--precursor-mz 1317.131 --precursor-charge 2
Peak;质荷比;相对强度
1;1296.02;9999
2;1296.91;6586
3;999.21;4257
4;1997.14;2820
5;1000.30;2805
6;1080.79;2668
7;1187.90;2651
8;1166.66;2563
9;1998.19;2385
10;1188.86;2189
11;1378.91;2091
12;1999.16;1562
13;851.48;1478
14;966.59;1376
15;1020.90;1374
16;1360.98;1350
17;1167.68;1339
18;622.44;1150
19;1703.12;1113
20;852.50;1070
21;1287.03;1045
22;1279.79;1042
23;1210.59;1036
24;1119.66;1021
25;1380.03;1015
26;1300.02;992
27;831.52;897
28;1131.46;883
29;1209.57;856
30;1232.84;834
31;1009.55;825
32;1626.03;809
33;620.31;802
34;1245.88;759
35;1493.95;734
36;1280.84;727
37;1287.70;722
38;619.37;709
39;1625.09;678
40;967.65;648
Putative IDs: not identified
Measured neutral mass: 2632.247 Da

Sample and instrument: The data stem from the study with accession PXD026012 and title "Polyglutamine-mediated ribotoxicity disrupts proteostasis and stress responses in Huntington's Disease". The study covers Homo sapiens and Mus musculus. Sample details: method: CID, ion trap MS/MS peak list (MaxQuant). The digestion used trypsin. Fragment tolerance: 0.5 m/z.